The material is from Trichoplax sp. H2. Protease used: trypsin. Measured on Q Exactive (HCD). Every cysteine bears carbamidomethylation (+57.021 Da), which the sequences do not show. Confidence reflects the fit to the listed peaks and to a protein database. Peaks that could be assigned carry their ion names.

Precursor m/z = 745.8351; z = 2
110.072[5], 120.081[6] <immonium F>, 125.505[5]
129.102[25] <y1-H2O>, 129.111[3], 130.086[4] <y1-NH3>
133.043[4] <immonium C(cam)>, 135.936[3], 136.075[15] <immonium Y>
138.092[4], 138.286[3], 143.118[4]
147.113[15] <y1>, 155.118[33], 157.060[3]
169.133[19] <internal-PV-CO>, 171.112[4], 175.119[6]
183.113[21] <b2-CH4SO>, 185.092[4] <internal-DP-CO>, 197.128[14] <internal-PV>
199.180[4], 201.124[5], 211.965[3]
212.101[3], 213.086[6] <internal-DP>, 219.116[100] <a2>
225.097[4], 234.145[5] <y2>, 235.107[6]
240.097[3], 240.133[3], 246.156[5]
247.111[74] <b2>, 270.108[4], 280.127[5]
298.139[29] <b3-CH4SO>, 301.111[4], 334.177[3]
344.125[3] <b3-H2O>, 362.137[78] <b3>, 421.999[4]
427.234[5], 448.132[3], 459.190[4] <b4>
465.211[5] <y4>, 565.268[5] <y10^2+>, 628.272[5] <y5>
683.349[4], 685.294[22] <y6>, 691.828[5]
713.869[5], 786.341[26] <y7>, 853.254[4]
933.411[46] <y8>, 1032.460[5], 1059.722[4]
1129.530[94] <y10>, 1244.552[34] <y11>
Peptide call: M(ox)VDPVFTGYCASK - very high
Theoretical neutral mass: 1489.6581 Da; Backbone bonds with an ion: 10 of 12; From protein: UDP-N-acetylglucosamine diphosphorylase (TRIADDRAFT_20208, B3RKP9); Protein positions: 260-272; Neutral mass: 1489.656 Da; Residues whose order the peaks leave open: M1-V2, C10-A11